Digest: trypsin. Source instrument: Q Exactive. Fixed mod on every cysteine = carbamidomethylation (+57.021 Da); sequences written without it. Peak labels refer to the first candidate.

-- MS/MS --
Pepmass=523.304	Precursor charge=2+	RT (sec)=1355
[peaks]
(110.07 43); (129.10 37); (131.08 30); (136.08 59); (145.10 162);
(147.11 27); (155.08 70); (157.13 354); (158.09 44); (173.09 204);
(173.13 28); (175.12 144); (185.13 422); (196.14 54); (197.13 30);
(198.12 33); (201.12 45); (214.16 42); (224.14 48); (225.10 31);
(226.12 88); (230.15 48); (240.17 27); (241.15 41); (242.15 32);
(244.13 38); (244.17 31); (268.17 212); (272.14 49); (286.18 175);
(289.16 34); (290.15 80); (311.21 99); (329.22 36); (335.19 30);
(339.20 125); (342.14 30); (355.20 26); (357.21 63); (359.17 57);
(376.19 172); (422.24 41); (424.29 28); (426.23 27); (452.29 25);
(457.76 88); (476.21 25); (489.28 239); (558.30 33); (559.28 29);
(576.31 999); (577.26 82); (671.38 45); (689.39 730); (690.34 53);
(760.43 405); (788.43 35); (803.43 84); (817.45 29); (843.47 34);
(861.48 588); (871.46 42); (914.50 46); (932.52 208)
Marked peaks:
145.10,internal-AT-CO
155.08,internal-AT-H2O
157.13,a(2)
158.09,y(1)-NH3
173.09,internal-AT
173.13,internal-LS-CO
175.12,y(1)
185.13,b(2)
201.12,internal-LS
226.12,internal-ATA-H2O
244.13,internal-ATA
268.17,b(3)-H2O
272.14,y(2)-NH3
286.18,b(3)
289.16,y(2)
329.22,a(4)
339.20,b(4)-H2O
357.21,b(4)
359.17,y(3)-NH3
376.19,y(3)
422.24,y(8)-H2O²⁺
452.29,b(5)-H2O
457.76,y(9)-H2O²⁺
489.28,y(4)
558.30,y(5)-H2O
559.28,y(5)-NH3
576.31,y(5)
671.38,y(6)-H2O
689.39,y(6)
760.43,y(7)
843.47,y(8)-H2O
861.48,y(8)
914.50,y(9)-H2O
932.52,y(9)
Rank 1: LATALSLSNR
Conf.: 99%
Formula: C44H80N14O15; Monoisotopic mass: 1044.5928 Da; Explained intensity: 82%; Bond coverage: 9 of 9; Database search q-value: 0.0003; Order taken from the database: none